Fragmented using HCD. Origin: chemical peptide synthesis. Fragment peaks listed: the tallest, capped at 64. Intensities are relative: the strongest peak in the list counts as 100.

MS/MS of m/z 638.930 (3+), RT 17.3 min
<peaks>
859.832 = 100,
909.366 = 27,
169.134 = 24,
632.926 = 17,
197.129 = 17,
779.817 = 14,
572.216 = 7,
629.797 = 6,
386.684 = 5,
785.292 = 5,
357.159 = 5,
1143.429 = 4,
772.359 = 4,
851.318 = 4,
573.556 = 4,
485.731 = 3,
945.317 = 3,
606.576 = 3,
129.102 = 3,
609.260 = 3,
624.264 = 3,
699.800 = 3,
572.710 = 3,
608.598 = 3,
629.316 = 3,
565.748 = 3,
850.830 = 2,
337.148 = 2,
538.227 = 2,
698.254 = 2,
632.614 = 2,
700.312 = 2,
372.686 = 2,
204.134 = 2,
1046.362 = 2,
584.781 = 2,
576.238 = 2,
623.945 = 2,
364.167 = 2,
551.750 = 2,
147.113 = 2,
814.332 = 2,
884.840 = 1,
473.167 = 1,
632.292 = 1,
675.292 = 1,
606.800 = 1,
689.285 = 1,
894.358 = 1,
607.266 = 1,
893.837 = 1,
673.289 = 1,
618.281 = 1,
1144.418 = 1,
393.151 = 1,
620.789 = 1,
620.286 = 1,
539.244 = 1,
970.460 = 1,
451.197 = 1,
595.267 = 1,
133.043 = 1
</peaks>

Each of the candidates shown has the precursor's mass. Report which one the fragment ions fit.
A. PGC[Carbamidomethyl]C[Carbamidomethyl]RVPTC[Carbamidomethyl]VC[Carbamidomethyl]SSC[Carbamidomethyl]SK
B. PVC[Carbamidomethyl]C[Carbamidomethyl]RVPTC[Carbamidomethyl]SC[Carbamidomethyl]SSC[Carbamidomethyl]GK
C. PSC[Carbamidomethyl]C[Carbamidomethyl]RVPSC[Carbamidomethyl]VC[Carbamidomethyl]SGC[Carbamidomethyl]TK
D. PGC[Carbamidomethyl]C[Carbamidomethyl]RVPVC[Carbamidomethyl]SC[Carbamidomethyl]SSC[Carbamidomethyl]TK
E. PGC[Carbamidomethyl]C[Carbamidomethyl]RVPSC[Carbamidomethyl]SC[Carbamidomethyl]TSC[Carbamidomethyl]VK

B
How many b and y ions match? 3 for A, 29 for B, 3 for C, 3 for D and 3 for E.

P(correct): 0.99
Marked peaks:
129.102 y_1-H2O
133.043 imm(C(cam))
147.113 y_1
169.134 a_2
197.129 b_2
204.134 y_2
337.148 b_5(2+)
357.159 b_3
364.167 y_3
386.684 b_6(2+)
393.151 y_7(2+)
451.197 y_4
473.167 y_8(2+)
485.731 b_8(2+)
538.227 y_5
565.748 b_9(2+)
572.216 y_10(2+)
573.556 y_14(3+)
576.238 int(VC[Carbamidomethyl]C[Carbamidomethyl]R)
606.576 y_15(3+)
609.260 b_10(2+)
632.926 prec-H2O(3+)
673.289 b_5
689.285 b_11(2+)
698.254 y_6
699.800 y_12(2+)
772.359 b_6
779.817 y_13(2+)
785.292 y_7
850.830 y_14-H2O(2+)
851.318 y_14-NH3(2+)
859.832 y_14(2+)
884.840 b_15(2+)
909.366 y_15(2+)
945.317 y_8
970.460 b_8
1046.362 y_9
1143.429 y_10